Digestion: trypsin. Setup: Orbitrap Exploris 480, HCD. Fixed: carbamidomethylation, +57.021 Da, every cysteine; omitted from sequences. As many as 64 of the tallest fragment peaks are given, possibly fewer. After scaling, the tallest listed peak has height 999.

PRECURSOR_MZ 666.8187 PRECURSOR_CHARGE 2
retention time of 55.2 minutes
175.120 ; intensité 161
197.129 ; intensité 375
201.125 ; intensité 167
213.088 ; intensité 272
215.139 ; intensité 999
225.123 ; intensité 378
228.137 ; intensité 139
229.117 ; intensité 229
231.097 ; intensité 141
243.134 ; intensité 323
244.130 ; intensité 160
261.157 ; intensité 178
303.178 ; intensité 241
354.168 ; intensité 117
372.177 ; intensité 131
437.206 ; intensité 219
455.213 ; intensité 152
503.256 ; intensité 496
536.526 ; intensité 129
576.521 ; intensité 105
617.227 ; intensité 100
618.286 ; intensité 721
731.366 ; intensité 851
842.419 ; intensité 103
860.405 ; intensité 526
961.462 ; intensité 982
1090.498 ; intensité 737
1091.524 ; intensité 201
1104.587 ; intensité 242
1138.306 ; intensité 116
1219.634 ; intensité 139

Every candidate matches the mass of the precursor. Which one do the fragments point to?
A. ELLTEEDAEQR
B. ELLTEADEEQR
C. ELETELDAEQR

Option C, ELETELDAEQR.

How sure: almost certain
Identified fragments: y1 175.120, int LD-CO 201.125, int ET-H2O 213.088, a2 215.139, b2-H2O 225.123, int LD 229.117, int ET 231.097, b2 243.134, y2 303.178, b3-H2O 354.168, b3 372.177, b4-H2O 455.213, y4 503.256, y5 618.286, y6 731.366, y7 860.405, y8 961.462, y9 1090.498